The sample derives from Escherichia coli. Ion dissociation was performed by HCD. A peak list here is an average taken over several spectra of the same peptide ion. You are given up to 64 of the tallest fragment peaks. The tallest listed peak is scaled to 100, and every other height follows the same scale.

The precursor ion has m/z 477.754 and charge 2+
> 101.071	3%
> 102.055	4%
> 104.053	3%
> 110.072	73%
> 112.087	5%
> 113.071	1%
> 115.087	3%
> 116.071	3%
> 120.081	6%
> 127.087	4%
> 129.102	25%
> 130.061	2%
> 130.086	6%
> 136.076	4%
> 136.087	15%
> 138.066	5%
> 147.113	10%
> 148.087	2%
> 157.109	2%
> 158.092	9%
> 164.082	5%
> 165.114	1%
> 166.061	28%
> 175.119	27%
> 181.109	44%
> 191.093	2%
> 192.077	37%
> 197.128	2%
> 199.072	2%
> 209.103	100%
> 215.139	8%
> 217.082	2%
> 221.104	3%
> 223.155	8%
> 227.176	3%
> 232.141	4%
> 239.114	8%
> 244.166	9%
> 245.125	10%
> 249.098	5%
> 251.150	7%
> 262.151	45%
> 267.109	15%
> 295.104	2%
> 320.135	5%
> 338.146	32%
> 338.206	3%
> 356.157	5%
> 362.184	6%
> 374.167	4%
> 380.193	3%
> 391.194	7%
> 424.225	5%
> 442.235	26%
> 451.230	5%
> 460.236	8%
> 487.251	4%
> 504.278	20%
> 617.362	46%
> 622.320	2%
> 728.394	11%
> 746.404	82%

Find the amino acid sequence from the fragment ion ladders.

The neutral mass of the precursor (m/z 477.754, 2+) is 953.493 Da.

y series read C-terminus first; origin at water plus a proton (19.018):
y1 175.119: +156.101 = R
y2 262.151: +87.032 = S
y3 391.194: +129.043 = E
y4 504.278: +113.084 = L/I
y5 617.362: +113.084 = L/I
y6 746.404: +129.042 = E
From the end of the y ladder to the whole peptide (MH+): 208.10 = a gap, perhaps A + H

b ladder as read from the N-terminus, with a proton (1.007) as the base:
b2 209.103: +208.096 = a gap, perhaps A + H
b3 338.146: +129.043 = E
b4 451.230: +113.084 = L/I

These singly charged ions give only part of the sequence: [208.096 Da]ELLESR. I and L are not distinguished.

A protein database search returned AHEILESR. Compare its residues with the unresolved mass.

Gap 208.096 -> AH (208.096)
The peptide's calculated mass is 953.493 Da.

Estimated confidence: confident, 99%
Explained peaks:
102.055  Imm-E
110.072  Imm-H
112.087  Imm-R-NH3
157.109  y1-H2O
158.092  y1-NH3
175.119  y1
181.109  a2
191.093  b2-H2O
199.072  int(ES-H2O)
209.103  b2
217.082  int(ES)
227.176  int(IL)
239.114  int(HE-CO)
245.125  y2-NH3
249.098  int(HE-H2O)
262.151  y2
267.109  int(HE)
320.135  b3-H2O
338.146  b3
362.184  int(HEI-H2O)
374.167  y3-NH3
380.193  int(HEI)
391.194  y3
442.235  y7 2+
451.230  b4
487.251  y4-NH3
504.278  y4
617.362  y5
728.394  y6-H2O
746.404  y6